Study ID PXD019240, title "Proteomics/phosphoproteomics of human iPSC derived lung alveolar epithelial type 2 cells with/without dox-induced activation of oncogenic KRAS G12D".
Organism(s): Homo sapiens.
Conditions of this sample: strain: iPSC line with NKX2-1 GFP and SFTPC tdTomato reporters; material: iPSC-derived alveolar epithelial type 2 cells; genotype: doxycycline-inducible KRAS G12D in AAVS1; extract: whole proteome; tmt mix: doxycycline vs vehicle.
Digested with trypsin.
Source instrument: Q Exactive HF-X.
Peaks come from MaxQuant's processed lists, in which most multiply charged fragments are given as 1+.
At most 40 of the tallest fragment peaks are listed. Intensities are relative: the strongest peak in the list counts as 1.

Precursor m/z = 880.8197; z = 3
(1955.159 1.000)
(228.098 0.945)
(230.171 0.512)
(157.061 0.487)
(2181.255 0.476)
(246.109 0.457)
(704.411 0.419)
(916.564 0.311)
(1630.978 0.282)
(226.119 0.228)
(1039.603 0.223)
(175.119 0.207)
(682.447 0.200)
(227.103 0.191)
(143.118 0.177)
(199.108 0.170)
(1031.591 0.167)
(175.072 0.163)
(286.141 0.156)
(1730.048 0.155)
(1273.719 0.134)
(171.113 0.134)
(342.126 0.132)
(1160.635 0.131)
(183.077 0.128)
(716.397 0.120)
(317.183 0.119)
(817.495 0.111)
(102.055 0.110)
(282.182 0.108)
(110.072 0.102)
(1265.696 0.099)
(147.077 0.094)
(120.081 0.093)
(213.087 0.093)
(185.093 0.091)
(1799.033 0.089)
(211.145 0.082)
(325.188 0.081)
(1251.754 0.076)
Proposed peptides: {"SSAVDPEPQVK[+229.1629]LEDVLPLAFTR": "near certain, 99%"}
Precursor mass error: -0.0 ppm | Backbone bonds with an ion: 13 of 21 | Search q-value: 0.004 | Protein match: Heterochromatin protein 1-binding protein 3 (HP1BP3, Q5SSJ5) | Protein positions: 248-269 | Observed mass: 2639.437 Da
Marked peaks: imm E (102.055), imm F (120.081), internal AV-28 (143.118), a2 (147.077), b2-18 (157.061), internal AV (171.113), b2 (175.072), y1 (175.119), internal DP-28 (185.093), internal PE-28 (199.108), internal LP (211.145), internal DP (213.087), internal PQ (226.119), internal PE (227.103), b3-18 (228.098), cleaved tag (230.171), b3 (246.109), internal PLA (282.182), internal AVD (286.141), internal PQV (325.188), internal PQVK[+229.1629] (682.447), y6 (704.411), y7 (817.495), y8 (916.564), y9 (1031.591), y10 (1160.635), y11 (1273.719), y12 (1630.978), y13 (1730.048), y15 (1955.159), y17 (2181.255)